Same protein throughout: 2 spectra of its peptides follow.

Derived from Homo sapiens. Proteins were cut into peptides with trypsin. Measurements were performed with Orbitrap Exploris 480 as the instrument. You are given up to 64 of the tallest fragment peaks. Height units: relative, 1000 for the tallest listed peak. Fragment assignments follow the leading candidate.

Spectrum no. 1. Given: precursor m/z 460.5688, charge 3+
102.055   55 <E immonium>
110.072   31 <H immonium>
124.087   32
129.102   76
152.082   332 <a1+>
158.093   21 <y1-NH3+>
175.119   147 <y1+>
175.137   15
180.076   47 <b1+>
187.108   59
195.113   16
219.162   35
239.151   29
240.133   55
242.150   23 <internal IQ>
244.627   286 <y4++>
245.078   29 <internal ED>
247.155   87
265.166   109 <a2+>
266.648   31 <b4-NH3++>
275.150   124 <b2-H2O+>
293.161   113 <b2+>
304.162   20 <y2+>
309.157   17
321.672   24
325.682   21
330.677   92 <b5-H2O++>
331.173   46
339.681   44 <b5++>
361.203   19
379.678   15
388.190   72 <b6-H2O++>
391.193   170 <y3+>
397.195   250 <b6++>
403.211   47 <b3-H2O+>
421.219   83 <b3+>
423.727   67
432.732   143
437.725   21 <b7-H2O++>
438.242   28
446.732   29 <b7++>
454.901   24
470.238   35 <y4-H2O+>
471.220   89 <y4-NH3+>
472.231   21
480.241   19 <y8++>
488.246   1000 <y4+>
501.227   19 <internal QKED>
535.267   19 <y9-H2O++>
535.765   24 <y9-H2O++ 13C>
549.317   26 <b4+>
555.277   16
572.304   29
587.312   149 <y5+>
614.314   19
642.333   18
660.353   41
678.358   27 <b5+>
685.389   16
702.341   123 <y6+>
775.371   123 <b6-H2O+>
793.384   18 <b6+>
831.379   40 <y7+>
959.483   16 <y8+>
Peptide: [Acetyl]-HIQKEDVPSER
Confidence in the match: probable, 90%

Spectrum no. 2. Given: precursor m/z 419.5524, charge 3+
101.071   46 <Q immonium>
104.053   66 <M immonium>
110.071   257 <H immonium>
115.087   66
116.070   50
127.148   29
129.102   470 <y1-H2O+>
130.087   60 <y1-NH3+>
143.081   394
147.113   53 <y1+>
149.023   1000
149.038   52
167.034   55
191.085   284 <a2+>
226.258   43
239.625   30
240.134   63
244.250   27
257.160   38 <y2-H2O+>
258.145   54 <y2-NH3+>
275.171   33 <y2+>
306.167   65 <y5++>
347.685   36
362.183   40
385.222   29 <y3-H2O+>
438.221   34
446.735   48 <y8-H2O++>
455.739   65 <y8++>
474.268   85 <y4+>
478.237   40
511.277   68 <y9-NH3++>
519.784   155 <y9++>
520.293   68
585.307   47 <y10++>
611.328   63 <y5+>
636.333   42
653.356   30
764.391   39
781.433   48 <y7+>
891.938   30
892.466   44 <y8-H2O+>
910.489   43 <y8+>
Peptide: SMKEGIHAQQK
Confidence in the match: confident, 99%

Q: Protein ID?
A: Alpha-S1-casein (CSN1S1, P02662, Bos taurus).

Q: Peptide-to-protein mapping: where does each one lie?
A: HIQKEDVPSER (95-105), SMKEGIHAQQK (137-147).

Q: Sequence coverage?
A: Coverage 10% (22/214 residues).